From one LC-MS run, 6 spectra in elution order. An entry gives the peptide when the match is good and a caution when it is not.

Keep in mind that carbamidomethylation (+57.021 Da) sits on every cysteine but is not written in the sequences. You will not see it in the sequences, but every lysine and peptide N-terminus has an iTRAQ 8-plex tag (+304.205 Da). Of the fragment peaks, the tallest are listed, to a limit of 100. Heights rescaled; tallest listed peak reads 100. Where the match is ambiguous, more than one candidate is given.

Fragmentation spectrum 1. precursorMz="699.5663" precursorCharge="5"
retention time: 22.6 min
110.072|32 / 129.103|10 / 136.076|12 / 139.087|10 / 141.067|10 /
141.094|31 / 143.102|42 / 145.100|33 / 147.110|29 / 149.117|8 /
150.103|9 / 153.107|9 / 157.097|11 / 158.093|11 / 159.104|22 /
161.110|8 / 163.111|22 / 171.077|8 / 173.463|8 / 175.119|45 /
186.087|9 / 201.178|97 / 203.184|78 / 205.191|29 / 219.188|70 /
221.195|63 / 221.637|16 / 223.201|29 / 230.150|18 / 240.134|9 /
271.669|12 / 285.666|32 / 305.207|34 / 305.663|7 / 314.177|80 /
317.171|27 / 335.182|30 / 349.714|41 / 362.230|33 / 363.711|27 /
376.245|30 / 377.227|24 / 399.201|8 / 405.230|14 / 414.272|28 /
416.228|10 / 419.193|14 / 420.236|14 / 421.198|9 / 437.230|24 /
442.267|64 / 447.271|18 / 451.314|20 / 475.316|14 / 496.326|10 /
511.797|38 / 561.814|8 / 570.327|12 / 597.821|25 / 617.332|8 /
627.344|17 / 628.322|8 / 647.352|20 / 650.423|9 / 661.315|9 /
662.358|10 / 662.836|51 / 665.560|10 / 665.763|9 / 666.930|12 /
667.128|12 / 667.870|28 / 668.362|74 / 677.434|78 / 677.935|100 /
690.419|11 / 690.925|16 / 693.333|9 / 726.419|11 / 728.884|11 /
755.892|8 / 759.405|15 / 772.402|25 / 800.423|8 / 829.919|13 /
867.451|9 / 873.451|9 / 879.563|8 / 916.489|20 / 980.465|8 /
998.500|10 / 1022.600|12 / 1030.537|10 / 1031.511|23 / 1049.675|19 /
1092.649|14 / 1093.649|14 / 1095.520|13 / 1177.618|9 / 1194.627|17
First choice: HQGVMVGMGQKDCYVGDEAQSKR at M+1 (fair, 80%)
Measured neutral mass: 3492.795 Da (M+1 peak)
Fragment ions:
  110.072 H immonium
  136.076 Y immonium
  158.093 y1-NH3
  175.119 y1
  221.637 b1++
  285.666 b2++
  305.663 b3-NH3++
  314.177 b3++
  363.711 b4++
  414.272 a1
  442.267 b1
  447.271 y5++
  511.797 y6++
  570.327 b2
  597.821 y8++
  627.344 b3
  647.352 y9++
  677.434 y3-NH3
  726.419 b4
  728.884 y10++
  1022.600 y6
  1177.618 y8-NH3
  1194.627 y8

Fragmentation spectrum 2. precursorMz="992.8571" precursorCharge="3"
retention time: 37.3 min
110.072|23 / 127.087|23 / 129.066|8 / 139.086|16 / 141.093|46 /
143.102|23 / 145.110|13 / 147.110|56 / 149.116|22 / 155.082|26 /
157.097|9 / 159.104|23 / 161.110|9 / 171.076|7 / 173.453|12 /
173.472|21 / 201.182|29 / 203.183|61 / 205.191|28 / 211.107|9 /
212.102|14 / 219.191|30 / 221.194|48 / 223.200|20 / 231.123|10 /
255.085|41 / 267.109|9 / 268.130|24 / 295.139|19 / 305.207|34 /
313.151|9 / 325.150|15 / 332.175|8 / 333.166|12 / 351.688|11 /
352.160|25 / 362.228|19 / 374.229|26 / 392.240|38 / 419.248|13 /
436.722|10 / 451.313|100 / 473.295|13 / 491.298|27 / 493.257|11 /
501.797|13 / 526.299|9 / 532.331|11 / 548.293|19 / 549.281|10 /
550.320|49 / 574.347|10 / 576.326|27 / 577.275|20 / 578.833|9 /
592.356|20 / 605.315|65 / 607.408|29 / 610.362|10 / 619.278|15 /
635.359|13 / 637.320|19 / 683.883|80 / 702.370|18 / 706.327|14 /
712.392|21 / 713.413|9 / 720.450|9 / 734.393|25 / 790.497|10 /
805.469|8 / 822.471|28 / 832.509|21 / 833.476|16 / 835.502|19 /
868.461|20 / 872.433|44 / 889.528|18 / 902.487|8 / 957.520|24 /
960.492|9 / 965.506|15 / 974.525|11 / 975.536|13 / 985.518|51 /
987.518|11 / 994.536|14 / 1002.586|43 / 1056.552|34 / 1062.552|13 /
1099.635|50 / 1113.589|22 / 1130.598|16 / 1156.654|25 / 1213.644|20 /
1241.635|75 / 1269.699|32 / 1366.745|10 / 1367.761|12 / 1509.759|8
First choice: GEGGPP(ox)GIAGQPGGTGPP(ox)GPP(ox)GPQGVK (fair, 75%)
Measured neutral mass: 2975.549 Da
Fragment ions:
  212.102 int. GGP
  313.151 int. PGGT
  325.150 int. GGPP(ox)
  362.228 b1
  451.313 y1
  501.797 y7++
  548.293 b3
  550.320 y8++
  578.833 y9++
  605.315 b4
  607.408 y3
  635.359 y10++
  683.883 y11++
  702.370 b5
  712.392 y12++
  832.509 y5
  868.461 y16++
  872.433 b7
  889.528 y6
  957.520 a8
  985.518 b8
  987.518 y19-H2O++
  1002.586 y7
  1056.552 b9
  1099.635 y8
  1113.589 b10
  1156.654 y9
  1213.644 a11
  1241.635 b11
  1269.699 y10
  1366.745 y11

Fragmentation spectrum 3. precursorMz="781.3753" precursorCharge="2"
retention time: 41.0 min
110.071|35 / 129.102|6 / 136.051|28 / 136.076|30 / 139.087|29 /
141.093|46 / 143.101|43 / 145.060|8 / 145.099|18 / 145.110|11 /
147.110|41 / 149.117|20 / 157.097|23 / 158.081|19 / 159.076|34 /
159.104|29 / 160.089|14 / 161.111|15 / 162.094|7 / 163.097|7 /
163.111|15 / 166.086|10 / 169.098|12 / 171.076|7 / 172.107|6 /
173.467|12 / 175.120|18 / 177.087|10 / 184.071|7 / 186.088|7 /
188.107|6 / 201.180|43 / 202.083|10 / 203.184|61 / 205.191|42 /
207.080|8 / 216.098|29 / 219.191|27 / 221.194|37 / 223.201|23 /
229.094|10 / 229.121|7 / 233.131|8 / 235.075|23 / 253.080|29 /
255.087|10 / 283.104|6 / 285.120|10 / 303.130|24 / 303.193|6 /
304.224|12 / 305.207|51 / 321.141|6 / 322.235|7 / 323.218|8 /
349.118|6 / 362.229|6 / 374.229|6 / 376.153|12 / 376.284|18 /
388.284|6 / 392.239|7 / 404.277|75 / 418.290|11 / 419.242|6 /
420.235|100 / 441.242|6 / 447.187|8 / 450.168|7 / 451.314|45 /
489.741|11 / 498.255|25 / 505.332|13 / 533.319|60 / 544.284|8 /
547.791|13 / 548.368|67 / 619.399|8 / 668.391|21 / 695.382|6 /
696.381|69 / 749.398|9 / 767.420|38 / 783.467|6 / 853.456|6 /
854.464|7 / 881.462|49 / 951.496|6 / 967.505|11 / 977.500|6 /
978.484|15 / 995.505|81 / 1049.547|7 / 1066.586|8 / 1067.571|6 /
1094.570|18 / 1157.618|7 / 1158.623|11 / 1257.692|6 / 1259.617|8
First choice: DLYANNVM(ox)SGGT (firm, 99%)
Theoretical neutral mass: 1560.7397 Da | Share of listed intensity explained: 33% | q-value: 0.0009 | Measured neutral mass: 1560.736 Da | Specificity: one end was not made by the enzyme | Residues the ladder does not order: S9-G10, G11-T12
Fragment ions:
  136.076 Y immonium
  159.076 y2-H2O
  177.087 y2
  184.071 int. SGG-H2O
  202.083 int. SGG
  216.098 y3-H2O
  303.130 y4-H2O
  321.141 y4
  349.118 int. M(ox)SGG
  392.239 a1
  420.235 b1
  450.168 y5-H2O
  505.332 a2
  533.319 b2
  668.391 a3
  696.381 b3
  749.398 b4-H2O
  767.420 b4
  881.462 b5
  967.505 a6
  977.500 b6-H2O
  978.484 b6-NH3
  995.505 b6
  1094.570 b7

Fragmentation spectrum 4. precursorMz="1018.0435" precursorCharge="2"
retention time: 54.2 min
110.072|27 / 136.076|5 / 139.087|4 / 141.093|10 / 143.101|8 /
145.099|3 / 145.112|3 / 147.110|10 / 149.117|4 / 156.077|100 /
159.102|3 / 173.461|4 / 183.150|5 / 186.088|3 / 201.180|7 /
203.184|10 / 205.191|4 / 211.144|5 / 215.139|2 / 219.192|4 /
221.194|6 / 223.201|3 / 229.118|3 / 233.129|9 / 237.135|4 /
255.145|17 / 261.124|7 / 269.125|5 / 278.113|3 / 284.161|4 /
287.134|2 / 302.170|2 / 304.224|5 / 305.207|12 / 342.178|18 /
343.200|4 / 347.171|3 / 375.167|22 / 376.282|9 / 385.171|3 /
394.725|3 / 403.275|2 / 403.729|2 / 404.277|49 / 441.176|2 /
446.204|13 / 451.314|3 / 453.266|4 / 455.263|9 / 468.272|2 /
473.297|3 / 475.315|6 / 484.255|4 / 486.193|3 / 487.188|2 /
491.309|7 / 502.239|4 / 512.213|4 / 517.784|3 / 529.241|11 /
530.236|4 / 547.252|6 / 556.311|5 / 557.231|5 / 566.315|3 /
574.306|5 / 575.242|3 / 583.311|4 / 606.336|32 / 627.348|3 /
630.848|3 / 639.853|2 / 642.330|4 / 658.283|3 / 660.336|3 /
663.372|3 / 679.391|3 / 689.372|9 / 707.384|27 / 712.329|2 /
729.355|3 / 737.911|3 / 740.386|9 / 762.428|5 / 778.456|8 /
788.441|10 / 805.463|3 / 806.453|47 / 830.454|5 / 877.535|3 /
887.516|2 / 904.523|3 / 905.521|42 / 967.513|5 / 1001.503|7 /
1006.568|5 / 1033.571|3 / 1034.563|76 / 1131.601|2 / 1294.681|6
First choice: VSDTVVEPYNATLSVH (good, 90%)
Theoretical neutral mass: 2034.0576 Da | Share of listed intensity explained: 71% | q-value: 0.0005 | Measured neutral mass: 2034.072 Da | Specificity: one end was not made by the enzyme | Residues the ladder does not order: none
Fragment ions:
  110.072 H immonium
  136.076 Y immonium
  156.077 y1
  186.088 int. NA
  215.139 int. TL
  229.118 int. VE
  233.129 int. PY-CO
  237.135 y2-H2O
  255.145 y2
  261.124 int. PY
  269.125 int. NAT-H2O
  278.113 int. YN
  284.161 int. TLS-H2O
  287.134 int. NAT
  302.170 int. TLS
  342.178 y3
  375.167 int. PYN
  376.282 a1
  404.277 b1
  446.204 int. PYNA
  455.263 y4
  473.297 b2-H2O
  491.309 b2
  547.252 int. PYNAT
  556.311 y5
  606.336 b3
  627.348 y6
  660.336 int. PYNATL
  679.391 a4
  689.372 b4-H2O
  707.384 b4
  778.456 a5
  788.441 b5-H2O
  806.453 b5
  887.516 b6-H2O
  905.521 b6
  1001.503 y9
  1006.568 a7
  1034.563 b7
  1131.601 b8
  1294.681 b9

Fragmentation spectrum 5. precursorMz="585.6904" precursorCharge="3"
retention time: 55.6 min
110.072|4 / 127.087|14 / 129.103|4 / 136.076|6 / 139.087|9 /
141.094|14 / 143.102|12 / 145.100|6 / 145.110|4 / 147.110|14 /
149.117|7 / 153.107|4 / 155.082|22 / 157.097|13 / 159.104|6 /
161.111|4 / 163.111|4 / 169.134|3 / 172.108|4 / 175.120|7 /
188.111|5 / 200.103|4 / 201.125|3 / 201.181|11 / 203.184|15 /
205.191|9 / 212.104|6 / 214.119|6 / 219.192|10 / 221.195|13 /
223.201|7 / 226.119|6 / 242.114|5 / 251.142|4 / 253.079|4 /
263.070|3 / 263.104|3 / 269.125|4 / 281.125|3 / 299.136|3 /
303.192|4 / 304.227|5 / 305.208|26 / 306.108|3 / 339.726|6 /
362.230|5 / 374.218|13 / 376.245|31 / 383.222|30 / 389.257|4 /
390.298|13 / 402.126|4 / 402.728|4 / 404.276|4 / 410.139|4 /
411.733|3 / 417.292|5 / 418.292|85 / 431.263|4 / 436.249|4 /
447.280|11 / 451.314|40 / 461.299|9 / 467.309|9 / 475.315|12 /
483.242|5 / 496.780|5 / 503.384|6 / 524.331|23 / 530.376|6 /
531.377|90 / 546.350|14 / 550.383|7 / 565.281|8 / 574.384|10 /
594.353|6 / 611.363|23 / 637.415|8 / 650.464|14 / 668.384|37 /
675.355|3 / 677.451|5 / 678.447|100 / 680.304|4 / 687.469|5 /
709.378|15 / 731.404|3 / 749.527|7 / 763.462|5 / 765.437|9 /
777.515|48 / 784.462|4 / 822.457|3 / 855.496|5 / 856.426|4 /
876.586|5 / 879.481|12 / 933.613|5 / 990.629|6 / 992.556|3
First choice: no confident match
Measured neutral mass: 1754.049 Da

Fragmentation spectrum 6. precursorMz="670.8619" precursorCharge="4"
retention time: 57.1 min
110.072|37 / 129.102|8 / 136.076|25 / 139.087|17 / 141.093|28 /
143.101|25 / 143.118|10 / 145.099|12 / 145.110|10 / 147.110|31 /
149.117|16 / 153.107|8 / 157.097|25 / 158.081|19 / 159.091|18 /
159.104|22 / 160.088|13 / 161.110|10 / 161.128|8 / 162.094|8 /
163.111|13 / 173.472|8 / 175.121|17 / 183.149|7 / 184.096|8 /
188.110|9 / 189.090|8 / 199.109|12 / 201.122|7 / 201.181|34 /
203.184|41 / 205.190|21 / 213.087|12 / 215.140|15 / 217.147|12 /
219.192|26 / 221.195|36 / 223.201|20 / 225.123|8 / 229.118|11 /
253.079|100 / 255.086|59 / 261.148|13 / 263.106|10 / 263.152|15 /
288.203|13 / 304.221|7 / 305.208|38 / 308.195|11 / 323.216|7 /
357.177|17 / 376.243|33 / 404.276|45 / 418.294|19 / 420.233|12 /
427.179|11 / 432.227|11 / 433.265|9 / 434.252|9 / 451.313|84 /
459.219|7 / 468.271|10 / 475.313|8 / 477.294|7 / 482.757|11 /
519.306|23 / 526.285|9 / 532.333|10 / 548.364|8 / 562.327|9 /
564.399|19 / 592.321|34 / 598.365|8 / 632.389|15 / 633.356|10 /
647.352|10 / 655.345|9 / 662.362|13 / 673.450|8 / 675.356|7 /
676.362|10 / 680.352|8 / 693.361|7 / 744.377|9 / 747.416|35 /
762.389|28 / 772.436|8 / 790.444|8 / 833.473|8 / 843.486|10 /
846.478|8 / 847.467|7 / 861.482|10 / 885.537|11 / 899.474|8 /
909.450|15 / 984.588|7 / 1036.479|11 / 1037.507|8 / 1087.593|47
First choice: VDIDVPDVDVHGP(ox)DWHLK (tentative, 40%); or VDIDVPDVDVHGPDW(ox)HLK (speculative, 15%); or VDIDVPDVDVH(ox)GPDWHLK (speculative, 5%); or VDIDVPDVDVHGPDWH(ox)LK (speculative, 5%)
Measured neutral mass: 2679.418 Da
Fragment ions (best match):
  110.072 H immonium
  159.091 W immonium
  305.208 cleaved tag
  404.276 b1
  451.313 y1
  519.306 b2
  564.399 y2
  632.389 b3
  655.345 y8++
  747.416 b4
  762.389 y10++
  846.478 b5
  909.450 y13-NH3++

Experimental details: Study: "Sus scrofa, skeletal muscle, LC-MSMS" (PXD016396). The sample was sourced from Sus scrofa domesticus. Proteins were cut into peptides with trypsin. Run on Orbitrap Fusion, fragmented with HCD.